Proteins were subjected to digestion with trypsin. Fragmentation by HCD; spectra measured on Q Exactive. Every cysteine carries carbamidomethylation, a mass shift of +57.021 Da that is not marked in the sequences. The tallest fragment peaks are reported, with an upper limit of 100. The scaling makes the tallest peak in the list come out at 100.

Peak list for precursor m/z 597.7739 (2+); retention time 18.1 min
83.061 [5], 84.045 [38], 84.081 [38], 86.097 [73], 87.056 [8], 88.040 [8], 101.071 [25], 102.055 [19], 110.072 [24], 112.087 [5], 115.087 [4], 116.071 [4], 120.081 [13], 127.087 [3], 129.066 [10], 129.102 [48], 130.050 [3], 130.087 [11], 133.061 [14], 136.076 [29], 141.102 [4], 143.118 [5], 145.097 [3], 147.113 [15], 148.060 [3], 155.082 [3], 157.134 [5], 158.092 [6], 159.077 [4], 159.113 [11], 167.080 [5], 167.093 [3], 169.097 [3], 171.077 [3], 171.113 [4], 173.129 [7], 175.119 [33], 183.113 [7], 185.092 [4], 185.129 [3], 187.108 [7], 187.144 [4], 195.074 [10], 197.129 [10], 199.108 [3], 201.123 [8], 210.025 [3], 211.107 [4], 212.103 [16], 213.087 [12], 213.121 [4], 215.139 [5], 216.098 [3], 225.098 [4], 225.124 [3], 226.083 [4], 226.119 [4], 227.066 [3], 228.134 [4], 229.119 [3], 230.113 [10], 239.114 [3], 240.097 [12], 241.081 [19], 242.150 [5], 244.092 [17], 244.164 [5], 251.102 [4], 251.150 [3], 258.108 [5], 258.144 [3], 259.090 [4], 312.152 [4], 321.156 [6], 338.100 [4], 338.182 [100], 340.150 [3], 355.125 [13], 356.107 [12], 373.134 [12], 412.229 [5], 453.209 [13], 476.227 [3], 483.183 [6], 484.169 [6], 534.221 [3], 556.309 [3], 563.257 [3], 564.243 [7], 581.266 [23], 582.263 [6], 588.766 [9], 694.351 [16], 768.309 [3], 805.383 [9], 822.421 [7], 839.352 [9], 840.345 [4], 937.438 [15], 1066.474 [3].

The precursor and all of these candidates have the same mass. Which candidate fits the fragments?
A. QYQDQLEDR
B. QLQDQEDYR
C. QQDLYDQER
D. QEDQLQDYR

D, that is, QEDQLQDYR.

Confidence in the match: firm
Matched peaks:
m/z 175.12: y1
m/z 338.18: y2
m/z 453.21: y3
m/z 581.27: y4
m/z 694.35: y5
m/z 937.44: y7
m/z 1066.47: y8
m/z 258.11: b2
m/z 373.13: b3
m/z 158.09: y1-NH3
m/z 321.16: y2-NH3
m/z 563.26: y4-H2O
m/z 564.24: y4-NH3
m/z 805.38: y6-NH3
m/z 240.10: b2-H2O
m/z 241.08: b2-NH3
m/z 355.13: b3-H2O
m/z 356.11: b3-NH3
m/z 483.18: b4-H2O
m/z 484.17: b4-NH3
m/z 839.35: b7-H2O
m/z 101.07: a1
m/z 230.11: a2
m/z 588.77: precursor-H2O++
m/z 216.10: int. DQ-CO
m/z 242.15: int. QL
m/z 244.09: int. DQ
m/z 84.05: Imm-E-H2O
m/z 86.10: Imm-L/I
m/z 88.04: Imm-D
m/z 102.06: Imm-E
m/z 112.09: Imm-R-NH3
m/z 136.08: Imm-Y